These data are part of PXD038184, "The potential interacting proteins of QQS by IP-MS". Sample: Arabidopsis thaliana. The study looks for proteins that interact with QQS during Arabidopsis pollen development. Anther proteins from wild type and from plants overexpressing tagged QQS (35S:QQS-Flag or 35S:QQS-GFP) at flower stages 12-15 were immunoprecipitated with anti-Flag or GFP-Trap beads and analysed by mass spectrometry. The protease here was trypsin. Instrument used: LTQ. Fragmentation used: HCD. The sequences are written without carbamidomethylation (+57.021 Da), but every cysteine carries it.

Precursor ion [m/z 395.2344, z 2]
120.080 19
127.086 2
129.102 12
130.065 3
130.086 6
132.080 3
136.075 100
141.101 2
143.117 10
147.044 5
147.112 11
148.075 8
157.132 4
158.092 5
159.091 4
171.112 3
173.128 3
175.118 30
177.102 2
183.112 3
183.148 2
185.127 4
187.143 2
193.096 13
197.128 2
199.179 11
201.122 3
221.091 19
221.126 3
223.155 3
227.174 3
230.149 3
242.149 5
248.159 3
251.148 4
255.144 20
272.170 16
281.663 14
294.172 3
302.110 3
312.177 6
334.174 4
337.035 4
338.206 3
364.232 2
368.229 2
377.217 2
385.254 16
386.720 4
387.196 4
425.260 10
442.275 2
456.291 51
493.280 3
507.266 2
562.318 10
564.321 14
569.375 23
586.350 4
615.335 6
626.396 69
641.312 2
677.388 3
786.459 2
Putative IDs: {"YGLALPR": "99%"}
Modified residues: none
Calculated mass: 788.4545 Da
Matched intensity: 64%
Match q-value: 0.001
Precursor neutral mass: 788.454 Da
Order not fixed by the main ion series: none
Marked peaks:
175.118: y1 +R
272.170: y2 +P
385.254: y3 +L
456.291: y4 +A
569.375: y5 +L
626.396: y6 +G
221.091: b2 +YG
334.174: b3 +L
158.092: y1-NH3
255.144: y2-NH3
368.229: y3-NH3
193.096: a2
386.720: prec-NH3²⁺
143.117: int(GL-CO)
157.132: int(LA-CO)
171.112: int(GL)
185.127: int(LA)
242.149: int(GLA)
136.075: imm(Y)